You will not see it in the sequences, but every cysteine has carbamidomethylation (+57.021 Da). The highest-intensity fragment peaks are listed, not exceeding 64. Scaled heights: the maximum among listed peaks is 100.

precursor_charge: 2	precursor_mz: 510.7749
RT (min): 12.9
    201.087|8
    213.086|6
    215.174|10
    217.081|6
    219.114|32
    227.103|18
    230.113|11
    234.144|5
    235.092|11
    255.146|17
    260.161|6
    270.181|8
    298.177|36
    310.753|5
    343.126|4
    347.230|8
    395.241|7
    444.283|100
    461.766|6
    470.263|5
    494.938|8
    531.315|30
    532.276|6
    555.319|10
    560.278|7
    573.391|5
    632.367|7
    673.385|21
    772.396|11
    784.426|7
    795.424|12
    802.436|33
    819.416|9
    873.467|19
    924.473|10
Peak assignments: 347.230 (y2 +K(+72.02)K) | 444.283 (y3 +P) | 673.385 (y5 +TQ) | 802.436 (y6 +E) | 873.467 (y7 +A) | 219.114 (b2 +FA) | 555.319 (y4-NH3) | 784.426 (y6-H2O) | 201.087 (int(AE)) | 230.113 (int(TQ)) | 270.181 (int(PK(+72.02)-CO)) | 298.177 (int(PK(+72.02)))
Interpretation: FAETQPK(+72.02)K (favoured)
Precursor neutral mass: 1019.535 Da

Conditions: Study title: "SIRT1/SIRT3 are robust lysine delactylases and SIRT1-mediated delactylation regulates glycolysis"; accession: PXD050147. Material from Homo sapiens was analysed. Conditions of this sample: strain: HepG2; material: cells; health: hepatoblastoma; genotype: SIRT1 knockout; extract: lysine lactylation peptide enrichment (pan anti-Kla). The enzyme used for digestion was trypsin. Instrument: Q Exactive HF; fragmentation: HCD.